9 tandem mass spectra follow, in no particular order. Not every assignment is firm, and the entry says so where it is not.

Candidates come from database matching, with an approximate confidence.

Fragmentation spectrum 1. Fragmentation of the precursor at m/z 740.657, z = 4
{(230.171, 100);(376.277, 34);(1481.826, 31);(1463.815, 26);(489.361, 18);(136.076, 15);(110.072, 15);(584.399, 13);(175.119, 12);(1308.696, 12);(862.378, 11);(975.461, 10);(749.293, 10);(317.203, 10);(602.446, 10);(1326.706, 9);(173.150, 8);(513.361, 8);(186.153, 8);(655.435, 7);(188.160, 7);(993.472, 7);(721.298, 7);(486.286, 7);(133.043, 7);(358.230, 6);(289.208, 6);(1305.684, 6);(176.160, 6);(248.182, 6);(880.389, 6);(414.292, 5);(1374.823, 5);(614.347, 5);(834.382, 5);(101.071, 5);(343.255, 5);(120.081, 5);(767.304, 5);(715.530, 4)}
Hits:
* [+229.1629]-QQQQNVEDAMK[+229.1629]EMQK[+229.1629]PLAR (0.60)
Peak annotations:
mz,ion
101.07,immonium Q
175.12,y1
230.17,whole tag
358.23,b1
486.29,b2
614.35,b3

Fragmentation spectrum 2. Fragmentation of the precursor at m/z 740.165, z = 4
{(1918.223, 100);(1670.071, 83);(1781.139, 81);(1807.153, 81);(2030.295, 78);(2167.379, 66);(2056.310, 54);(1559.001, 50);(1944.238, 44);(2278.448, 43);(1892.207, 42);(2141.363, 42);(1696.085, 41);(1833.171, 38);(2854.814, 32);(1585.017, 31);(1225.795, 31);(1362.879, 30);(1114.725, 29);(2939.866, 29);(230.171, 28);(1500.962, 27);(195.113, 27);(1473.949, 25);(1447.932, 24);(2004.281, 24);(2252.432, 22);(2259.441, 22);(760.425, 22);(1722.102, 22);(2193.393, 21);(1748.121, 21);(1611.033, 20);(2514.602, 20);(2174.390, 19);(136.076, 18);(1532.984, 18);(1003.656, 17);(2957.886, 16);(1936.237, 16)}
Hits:
* [+229.1629]-VTAMQLYEC[+57.0215]QLIDK[+229.1629]TTLDK[+229.1629] (0.60)
Peak annotations:
mz,ion
136.08,immonium Y
230.17,whole tag
760.43,b5

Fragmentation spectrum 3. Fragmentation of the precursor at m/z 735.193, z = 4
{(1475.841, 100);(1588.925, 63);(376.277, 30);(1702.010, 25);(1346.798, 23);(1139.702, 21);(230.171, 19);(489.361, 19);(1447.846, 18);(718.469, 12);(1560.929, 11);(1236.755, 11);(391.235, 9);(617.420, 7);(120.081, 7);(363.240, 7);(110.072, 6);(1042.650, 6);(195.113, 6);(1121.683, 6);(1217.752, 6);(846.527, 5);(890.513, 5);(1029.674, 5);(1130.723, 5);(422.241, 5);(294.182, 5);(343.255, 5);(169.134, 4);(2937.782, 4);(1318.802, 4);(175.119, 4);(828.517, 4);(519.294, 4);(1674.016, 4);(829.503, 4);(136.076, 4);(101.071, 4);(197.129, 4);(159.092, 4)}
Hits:
* [+229.1629]-LLSK[+229.1629]ETSEELLPPPVQTQIK[+229.1629] (0.99)
PTMs: a TMT 6/10/11-plex tag on the N-terminus, a TMT 6/10/11-plex tag on K4 and a TMT 6/10/11-plex tag on K20 | Share of listed intensity explained: 92% | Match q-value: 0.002 | Protein: NADH dehydrogenase [ubiquinone] 1 alpha subcomplex assembly factor 2 (NDUFAF2, Q8N183)
Peak annotations:
mz,ion
101.07,immonium Q
169.13,int PV-CO
195.11,int PP
197.13,int PV
230.17,whole tag
294.18,int PPV
343.26,b1
376.28,y1
391.24,int PPPV
422.24,int PPVQ
489.36,y2
519.29,int PPPVQ
617.42,y3
718.47,y4
828.52,y5-H2O
829.50,y5-NH3
846.53,y5
1029.67,b5
1042.65,y7
1121.68,y8-H2O
1130.72,b6
1139.70,y8
1217.75,b7
1236.76,y9
1318.80,a8
1346.80,b8
1447.85,a9
1475.84,b9
1560.93,a10
1588.93,b10
1674.02,a11
1702.01,b11

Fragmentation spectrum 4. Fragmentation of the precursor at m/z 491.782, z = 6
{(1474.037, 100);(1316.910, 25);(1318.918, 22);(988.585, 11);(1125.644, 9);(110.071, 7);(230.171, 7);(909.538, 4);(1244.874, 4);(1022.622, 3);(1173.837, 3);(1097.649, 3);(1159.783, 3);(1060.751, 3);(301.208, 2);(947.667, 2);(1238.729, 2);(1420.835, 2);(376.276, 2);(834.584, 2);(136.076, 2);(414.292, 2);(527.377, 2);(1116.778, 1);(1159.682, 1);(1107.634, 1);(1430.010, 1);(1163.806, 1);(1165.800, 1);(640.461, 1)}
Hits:
* [+229.1629]-TANK[+229.1629]DHLVTAYNHLFETK[+229.1629]R (0.90)
PTMs: a TMT 6/10/11-plex tag on the N-terminus, a TMT 6/10/11-plex tag on K4 and a TMT 6/10/11-plex tag on K18 | Share of listed intensity explained: 23% | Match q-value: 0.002 | Protein: Peptidyl-prolyl cis-trans isomerase FKBP3 (FKBP3, Q00688)
Peak annotations:
mz,ion
110.07,immonium H
136.08,immonium Y
230.17,whole tag
909.54,y5
988.59,b5
1022.62,y6
1097.65,a6
1107.63,b6-H2O
1125.64,b6
1159.68,y7
1238.73,b7
1420.84,b9-H2O

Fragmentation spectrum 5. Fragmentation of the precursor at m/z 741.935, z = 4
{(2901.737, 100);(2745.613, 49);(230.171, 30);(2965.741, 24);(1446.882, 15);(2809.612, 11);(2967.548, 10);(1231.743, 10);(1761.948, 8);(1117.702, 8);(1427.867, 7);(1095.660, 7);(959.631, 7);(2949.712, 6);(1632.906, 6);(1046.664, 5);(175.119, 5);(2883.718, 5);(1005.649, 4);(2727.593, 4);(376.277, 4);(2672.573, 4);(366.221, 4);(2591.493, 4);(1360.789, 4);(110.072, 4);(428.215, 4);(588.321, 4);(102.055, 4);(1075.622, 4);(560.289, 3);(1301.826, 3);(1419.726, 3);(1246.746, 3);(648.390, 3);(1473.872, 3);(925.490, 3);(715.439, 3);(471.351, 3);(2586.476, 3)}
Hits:
* [+229.1629]-SAAETVTK[+229.1629]GGIM[+15.9949]LPEK[+229.1629]SQGK[+229.1629] (0.90)
PTMs: a TMT 6/10/11-plex tag on the N-terminus, a TMT 6/10/11-plex tag on K8, oxidation on M12, a TMT 6/10/11-plex tag on K16 and a TMT 6/10/11-plex tag on K20 | Share of listed intensity explained: 20% | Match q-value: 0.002 | Protein: 10 kDa heat shock protein, mitochondrial (HSPE1, P61604)
Peak annotations:
mz,ion
102.06,immonium E
230.17,whole tag
376.28,y1
588.32,b4
648.39,y4
1005.65,y5
1231.74,y7
1246.75,b8
1360.79,b10
1427.87,y9-CH4SO
1473.87,b11

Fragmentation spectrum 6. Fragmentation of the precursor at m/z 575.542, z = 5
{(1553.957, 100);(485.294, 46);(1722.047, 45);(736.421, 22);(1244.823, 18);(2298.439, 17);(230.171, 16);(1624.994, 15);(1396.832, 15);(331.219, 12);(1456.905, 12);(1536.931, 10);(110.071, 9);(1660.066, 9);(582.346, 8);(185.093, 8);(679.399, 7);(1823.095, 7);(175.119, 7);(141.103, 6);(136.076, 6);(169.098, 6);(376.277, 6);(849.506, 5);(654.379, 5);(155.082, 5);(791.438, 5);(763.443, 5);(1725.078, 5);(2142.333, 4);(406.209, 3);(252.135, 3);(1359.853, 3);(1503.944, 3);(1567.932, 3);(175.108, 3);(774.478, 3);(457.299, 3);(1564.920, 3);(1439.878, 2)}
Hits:
* [+229.1629]-TPGPPGLTTTPAPPDK[+229.1629]LGGK[+229.1629]QR (0.99)
PTMs: a TMT 6/10/11-plex tag on the N-terminus, a TMT 6/10/11-plex tag on K16 and a TMT 6/10/11-plex tag on K20 | Share of listed intensity explained: 77% | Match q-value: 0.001 | Protein: Retinoic acid-induced protein 1 (RAI1, Q7Z5J4)
Peak annotations:
mz,ion
141.10,int PA-CO
155.08,int PG
169.10,int PA
175.12,y1
230.17,whole tag
252.14,int PGP
331.22,b1
406.21,int PGPPG
457.30,a3
485.29,b3
582.35,b4
679.40,b5
736.42,b6
774.48,y5
849.51,b7
1244.82,y7
1359.85,y8
1439.88,y9-NH3
1456.91,y9
1536.93,y10-NH3
1553.96,y10
1624.99,y11
1722.05,y12
1823.10,y13

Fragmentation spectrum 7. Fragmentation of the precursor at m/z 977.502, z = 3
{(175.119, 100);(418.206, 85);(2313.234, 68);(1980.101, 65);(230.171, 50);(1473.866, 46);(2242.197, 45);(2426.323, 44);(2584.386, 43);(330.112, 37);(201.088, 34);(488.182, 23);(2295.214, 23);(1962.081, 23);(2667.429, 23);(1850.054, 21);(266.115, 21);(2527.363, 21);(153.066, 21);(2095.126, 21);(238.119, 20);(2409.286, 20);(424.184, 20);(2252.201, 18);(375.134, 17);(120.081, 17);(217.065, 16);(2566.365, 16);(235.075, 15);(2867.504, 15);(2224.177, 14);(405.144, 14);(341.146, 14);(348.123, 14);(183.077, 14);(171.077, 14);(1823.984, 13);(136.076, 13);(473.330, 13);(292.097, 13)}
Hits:
* [+42.0106]-ASM[+15.9949]GTLAFDEYGRPFLIIK[+229.1629]DQDR (0.90)
PTMs: acetylation on the N-terminus, oxidation on M3 and a TMT 6/10/11-plex tag on K19 | Share of listed intensity explained: 54% | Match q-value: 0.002 | Protein: T-complex protein 1 subunit epsilon (CCT5, P48643)
Peak annotations:
mz,ion
120.08,immonium F
136.08,immonium Y
175.12,y1
183.08,b2-H2O
201.09,b2
217.07,int SM[+15.9949]-H2O
230.17,whole tag
235.08,int SM[+15.9949]
292.10,int SM[+15.9949]G
330.11,b3-H2O
341.15,b4-CH4SO
348.12,b3
405.14,b4
418.21,y3
488.18,b5-H2O
1473.87,y10
1850.05,y13
1962.08,y14-NH3
2224.18,y16-NH3
2295.21,y17-NH3
2566.37,y20-NH3

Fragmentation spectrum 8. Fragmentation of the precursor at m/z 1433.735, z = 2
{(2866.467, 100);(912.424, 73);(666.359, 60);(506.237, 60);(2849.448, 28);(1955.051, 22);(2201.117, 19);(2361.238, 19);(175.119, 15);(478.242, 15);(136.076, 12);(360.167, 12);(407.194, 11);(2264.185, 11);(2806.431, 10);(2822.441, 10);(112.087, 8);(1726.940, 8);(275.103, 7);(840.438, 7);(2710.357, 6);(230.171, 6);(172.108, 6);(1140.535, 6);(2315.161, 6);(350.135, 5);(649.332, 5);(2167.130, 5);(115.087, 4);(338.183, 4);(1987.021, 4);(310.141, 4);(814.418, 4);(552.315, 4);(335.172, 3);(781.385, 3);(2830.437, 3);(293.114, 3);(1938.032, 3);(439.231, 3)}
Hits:
* [+42.0106]-SYGRPPPDVEGMTSLK[+229.1629]VDNLTYR (0.99)
PTMs: acetylation on the N-terminus and a TMT 6/10/11-plex tag on K16 | Share of listed intensity explained: 84% | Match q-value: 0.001 | Protein: Serine/arginine-rich splicing factor 2 (SRSF2, Q01130)
Peak annotations:
mz,ion
112.09,immonium R-NH3
136.08,immonium Y
175.12,y1
230.17,whole tag
275.10,b2-H2O
293.11,b2
310.14,int PPD
338.18,y2
350.14,b3
407.19,int PPPD
439.23,y3
478.24,a4
506.24,b4
552.32,y4
649.33,y5-NH3
666.36,y5
781.39,y6
912.42,b8
1140.54,b10
1726.94,y13
1938.03,y15-NH3
1955.05,y15
1987.02,b16
2167.13,y17
2201.12,b18
2264.19,y18
2315.16,b19
2361.24,y19
2866.47,parent

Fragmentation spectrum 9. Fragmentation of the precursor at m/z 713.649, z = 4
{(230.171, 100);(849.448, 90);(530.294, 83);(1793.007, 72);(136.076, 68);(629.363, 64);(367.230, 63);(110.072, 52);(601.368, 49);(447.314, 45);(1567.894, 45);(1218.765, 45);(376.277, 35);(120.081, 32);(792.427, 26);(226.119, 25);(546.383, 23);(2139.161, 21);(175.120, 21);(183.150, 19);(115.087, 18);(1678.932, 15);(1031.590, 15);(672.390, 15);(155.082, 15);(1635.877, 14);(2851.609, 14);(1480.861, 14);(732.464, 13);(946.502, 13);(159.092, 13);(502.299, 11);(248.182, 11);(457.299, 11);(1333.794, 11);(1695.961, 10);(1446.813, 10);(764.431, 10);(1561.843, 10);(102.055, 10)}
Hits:
* [+229.1629]-HYVYGPLPQSFDK[+229.1629]EWVAK[+229.1629] (0.99)
PTMs: a TMT 6/10/11-plex tag on the N-terminus, a TMT 6/10/11-plex tag on K13 and a TMT 6/10/11-plex tag on K18 | Share of listed intensity explained: 85% | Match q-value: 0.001 | Protein: Cytochrome c oxidase subunit 4 isoform 1, mitochondrial (COX4I1, P13073)
Peak annotations:
mz,ion
102.06,immonium E
110.07,immonium H
120.08,immonium F
136.08,immonium Y
155.08,int GP
159.09,immonium W
226.12,int PQ
230.17,whole tag
367.23,b1
376.28,y1
447.31,y2
502.30,a2
530.29,b2
546.38,y3
601.37,a3
629.36,b3
732.46,y4
764.43,a4
792.43,b4
849.45,b5
946.50,b6
1218.77,y6
1333.79,y7
1480.86,y8
1567.89,y9
1678.93,y10-NH3
1695.96,y10
1793.01,y11

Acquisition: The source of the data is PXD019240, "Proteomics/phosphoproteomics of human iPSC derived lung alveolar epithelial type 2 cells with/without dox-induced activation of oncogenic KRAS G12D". Species sampled: Homo sapiens. The proteins were cleaved with trypsin. Acquisition was done on Q Exactive HF-X. Fragments with a clear isotope pattern were recalculated as singly charged ions.